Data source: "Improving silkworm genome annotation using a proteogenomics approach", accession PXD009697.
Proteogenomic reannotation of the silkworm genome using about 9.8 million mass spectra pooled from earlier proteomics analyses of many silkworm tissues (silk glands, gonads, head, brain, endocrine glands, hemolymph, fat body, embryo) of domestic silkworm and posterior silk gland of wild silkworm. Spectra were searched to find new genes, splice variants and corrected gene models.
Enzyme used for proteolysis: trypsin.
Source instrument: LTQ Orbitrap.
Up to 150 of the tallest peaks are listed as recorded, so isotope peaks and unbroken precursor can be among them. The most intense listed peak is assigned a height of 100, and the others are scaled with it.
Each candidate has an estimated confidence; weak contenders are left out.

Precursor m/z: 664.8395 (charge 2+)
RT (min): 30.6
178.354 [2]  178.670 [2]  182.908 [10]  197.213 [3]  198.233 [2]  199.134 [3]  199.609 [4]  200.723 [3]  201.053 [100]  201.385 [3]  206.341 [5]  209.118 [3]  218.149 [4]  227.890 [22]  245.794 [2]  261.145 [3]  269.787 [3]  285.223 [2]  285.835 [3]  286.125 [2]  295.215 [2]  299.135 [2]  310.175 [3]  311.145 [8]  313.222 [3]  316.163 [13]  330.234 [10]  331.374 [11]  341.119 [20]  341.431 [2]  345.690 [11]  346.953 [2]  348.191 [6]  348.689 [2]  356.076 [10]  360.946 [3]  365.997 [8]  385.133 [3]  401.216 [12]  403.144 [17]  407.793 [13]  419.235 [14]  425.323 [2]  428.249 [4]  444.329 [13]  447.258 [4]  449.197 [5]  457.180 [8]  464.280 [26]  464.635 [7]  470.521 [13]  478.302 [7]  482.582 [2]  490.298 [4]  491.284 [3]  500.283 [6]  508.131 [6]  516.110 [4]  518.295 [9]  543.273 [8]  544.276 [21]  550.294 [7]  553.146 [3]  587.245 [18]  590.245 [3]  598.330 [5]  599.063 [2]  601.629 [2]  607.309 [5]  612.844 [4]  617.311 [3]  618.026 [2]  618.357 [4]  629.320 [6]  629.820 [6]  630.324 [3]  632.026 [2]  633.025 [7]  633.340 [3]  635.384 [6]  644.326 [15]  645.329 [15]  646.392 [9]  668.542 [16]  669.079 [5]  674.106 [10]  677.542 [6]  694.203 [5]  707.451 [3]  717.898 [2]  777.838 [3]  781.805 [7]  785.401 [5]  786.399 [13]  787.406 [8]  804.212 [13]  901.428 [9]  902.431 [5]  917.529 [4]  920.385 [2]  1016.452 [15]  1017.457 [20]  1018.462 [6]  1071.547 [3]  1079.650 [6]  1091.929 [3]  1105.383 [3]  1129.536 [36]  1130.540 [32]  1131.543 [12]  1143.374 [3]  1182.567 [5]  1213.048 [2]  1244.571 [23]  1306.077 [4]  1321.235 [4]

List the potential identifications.
AKIDN[Deamidated]LEYYAK - very high, 99%

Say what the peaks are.
| m/z | ion |
|---|---|
| 218.149 | y2+ |
| 544.276 | y4+ |
| 786.399 | y6+ |
| 901.428 | y7+ |
| 1016.452 | y8+ |
| 1129.536 | y9+ |
| 629.320 | y10++ |
| 313.222 | b3+ |
| 428.249 | b4+ |
| 543.273 | b5+ |
| 785.401 | b7+ |
| 1182.567 | b10+ |
| 295.215 | b3-H2O+ |
| 629.820 | y10++ isotope |
| 630.324 | y10++ 2nd isotope |
| 787.406 | y6+ isotope |
| 902.431 | y7+ isotope |
| 1130.540 | y9+ isotope |
| 1131.543 | y9+ 2nd isotope |

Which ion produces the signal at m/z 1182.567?
m/z 1182.567 corresponds to b10+, i.e. the first 10 residues (AKIDNLEYYA), charge 1+.

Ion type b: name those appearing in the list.
b3, b4, b5, b7 and b10.

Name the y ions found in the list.
y2, y4, y6, y7, y8, y9 and y10.

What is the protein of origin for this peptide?
Apolipophorins (A0A8R2AHC4), residues 1075 to 1085 (shared; other genes: 1).